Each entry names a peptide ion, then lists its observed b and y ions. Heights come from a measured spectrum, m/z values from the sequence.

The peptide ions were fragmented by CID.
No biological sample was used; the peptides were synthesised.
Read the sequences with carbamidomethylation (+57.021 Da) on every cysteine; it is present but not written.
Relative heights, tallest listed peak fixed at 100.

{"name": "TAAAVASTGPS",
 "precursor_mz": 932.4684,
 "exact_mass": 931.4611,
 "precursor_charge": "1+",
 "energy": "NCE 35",
 "peak_list": [[361.172,2,"y4"],[414.235,9,"b5"],[448.204,27,"y5"],[485.272,35,"b6"],[519.241,72,"y6"],[572.304,30,"b7"],[618.309,17,"y7"],[673.352,70,"b8"],[689.346,15,"y8"],[730.373,100,"b9"],[760.384,26,"y9"],[827.426,66,"b10"]]}

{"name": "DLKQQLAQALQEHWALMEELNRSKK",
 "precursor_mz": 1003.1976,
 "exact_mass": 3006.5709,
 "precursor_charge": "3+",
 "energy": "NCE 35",
 "peak_list": [[357.213,2,"b3"],[485.272,9,"b4"],[498.777,3,"b9^2+"],[502.280,1,"y8^2+"],[518.341,2,"y4"],[555.319,1,"b10^2+"],[567.800,1,"y9^2+"],[613.330,4,"b5"],[624.342,2,"y10^2+"],[632.384,3,"y5"],[659.861,3,"y11^2+"],[726.414,6,"b6"],[745.468,7,"y6"],[752.399,6,"b13^2+"],[797.452,6,"b7"],[821.430,13,"y13^2+"],[845.439,4,"b14^2+"],[874.510,10,"y7"],[880.958,13,"b15^2+"],[885.951,7,"y14^2+"],[925.510,6,"b8"],[937.500,5,"b16^2+"],[949.981,15,"y15^2+"],[1006.523,4,"y16^2+"],[1042.041,53,"y17^2+"],[1067.541,6,"b18^2+"],[1106.071,37,"y18^2+"],[1109.631,5,"b10"],[1132.062,7,"b19^2+"],[1134.594,15,"y9"],[1141.589,100,"y19^2+"],[1188.604,7,"b20^2+"],[1198.131,70,"y20^2+"],[1237.690,2,"b11"],[1245.626,10,"b21^2+"],[1247.678,7,"y10"],[1262.161,65,"y21^2+"],[1318.715,60,"y11"],[1323.677,8,"b22^2+"],[1326.190,61,"y22^2+"],[1366.733,4,"b12"],[1367.193,4,"b23^2+"],[1390.237,3,"y23^2+"],[1431.240,6,"b24^2+"],[1503.791,2,"b13"],[1504.794,5,"y12"],[1641.853,2,"y13"],[1760.908,1,"b15"]]}

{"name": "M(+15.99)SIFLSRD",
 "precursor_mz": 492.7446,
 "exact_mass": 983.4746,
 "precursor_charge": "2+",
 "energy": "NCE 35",
 "peak_list": [[235.075,24,"b2"],[290.146,6,"y2"],[348.159,52,"b3"],[375.711,6,"y6^2+"],[377.178,33,"y3"],[419.227,1,"y7^2+"],[426.226,30,"b7^2+"],[608.311,7,"b5"],[637.330,100,"y5"],[695.343,2,"b6"],[750.414,24,"y6"],[837.446,4,"y7"]]}

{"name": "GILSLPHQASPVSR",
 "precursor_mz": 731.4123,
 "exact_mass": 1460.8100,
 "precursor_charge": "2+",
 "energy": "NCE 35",
 "peak_list": [[284.197,1,"b3"],[371.229,4,"b4"],[441.233,6,"y8^2+"],[458.272,9,"y4"],[459.264,2,"b9^2+"],[484.313,3,"b5"],[489.759,21,"y9^2+"],[545.304,11,"y5"],[546.301,5,"y10^2+"],[589.817,10,"y11^2+"],[616.341,12,"y6"],[646.359,13,"y12^2+"],[718.425,3,"b7"],[744.400,10,"y7"],[846.483,5,"b8"],[881.459,5,"y8"],[917.520,8,"b9"],[978.512,100,"y9"],[1004.552,6,"b10"],[1091.596,5,"y10"],[1178.628,5,"y11"],[1200.674,2,"b12"]]}

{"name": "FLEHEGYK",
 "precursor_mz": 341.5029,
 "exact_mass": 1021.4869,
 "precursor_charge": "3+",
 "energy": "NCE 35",
 "peak_list": [[147.113,3,"y1"],[248.624,6,"y4^2+"],[261.160,26,"b2"],[264.134,12,"b4^2+"],[310.176,4,"y2"],[317.153,10,"y5^2+"],[328.656,3,"b5^2+"],[367.198,8,"y3"],[381.674,100,"y6^2+"],[390.202,2,"b3"],[438.217,96,"y7^2+"],[438.698,44,"b7^2+"],[496.240,10,"y4"],[527.261,3,"b4"],[633.299,4,"y5"]]}

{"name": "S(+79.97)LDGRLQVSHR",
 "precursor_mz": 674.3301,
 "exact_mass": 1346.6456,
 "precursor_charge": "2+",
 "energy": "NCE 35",
 "peak_list": [[312.178,2,"y2"],[399.210,5,"y3"],[448.265,3,"y7^2+"],[476.775,100,"y8^2+"],[498.278,3,"y4"],[534.289,18,"y9^2+"],[587.274,1,"b10^2+"],[590.831,35,"y10^2+"],[609.239,4,"b5"],[722.323,1,"b6"],[739.421,5,"y6"],[850.382,2,"b7"],[949.450,2,"b8"],[1173.541,3,"b10"]]}